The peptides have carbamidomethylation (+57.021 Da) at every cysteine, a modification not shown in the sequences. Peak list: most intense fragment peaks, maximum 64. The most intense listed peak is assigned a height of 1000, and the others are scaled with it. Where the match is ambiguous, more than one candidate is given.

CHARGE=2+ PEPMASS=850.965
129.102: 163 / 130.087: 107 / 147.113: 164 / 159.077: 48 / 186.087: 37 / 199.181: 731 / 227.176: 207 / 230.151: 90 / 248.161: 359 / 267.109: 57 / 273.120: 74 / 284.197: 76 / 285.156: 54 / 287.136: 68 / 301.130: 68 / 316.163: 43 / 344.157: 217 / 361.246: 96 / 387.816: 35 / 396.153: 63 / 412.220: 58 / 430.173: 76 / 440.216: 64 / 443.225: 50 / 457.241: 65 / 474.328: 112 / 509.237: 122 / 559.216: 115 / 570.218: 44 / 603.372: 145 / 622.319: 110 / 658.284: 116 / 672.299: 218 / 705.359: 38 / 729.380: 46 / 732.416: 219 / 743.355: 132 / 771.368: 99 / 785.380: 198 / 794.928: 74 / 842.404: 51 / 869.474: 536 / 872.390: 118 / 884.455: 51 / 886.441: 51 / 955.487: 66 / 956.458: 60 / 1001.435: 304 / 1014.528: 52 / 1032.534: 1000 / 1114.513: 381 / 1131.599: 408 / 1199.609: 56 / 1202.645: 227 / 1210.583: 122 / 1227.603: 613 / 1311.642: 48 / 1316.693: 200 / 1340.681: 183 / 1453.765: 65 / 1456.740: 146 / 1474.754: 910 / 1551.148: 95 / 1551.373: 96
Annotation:
y1-H2O	129.10
y1-NH3	130.09
y1	147.11
internal GT	159.08
internal NA	186.09
a2	199.18
b2	227.18
y2-H2O	230.15
y2	248.16
internal HE	267.11
internal GTN	273.12
b3	284.20
internal NAV	285.16
internal TNA	287.14
internal YH	301.13
internal GTNA	344.16
y3	361.25
internal HEE	396.15
internal YHE	430.17
y4	474.33
internal HEEL	509.24
internal YHEE	559.22
y5	603.37
y6	732.42
y7	869.47
y8-H2O	1014.53
y8	1032.53
y9	1131.60
a11	1199.61
y10	1202.65
b11-NH3	1210.58
b11	1227.60
y11	1316.69
b12	1340.68
b13	1453.77
y13-H2O	1456.74
y13	1474.75
Top hit: IIGTNAVYHEELLTK
Est. probability: 99%
Other contenders: nothing close
PTMs: none
Calculated mass: 1699.9145 Da
Explained intensity: 75%

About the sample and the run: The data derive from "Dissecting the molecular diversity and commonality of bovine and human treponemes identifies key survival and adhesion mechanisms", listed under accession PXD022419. Recorded for this sample: organism: Treponema phagedenis; material: cell pellet. Proteolysis: trypsin. Measurements were performed with Q Exactive as the instrument.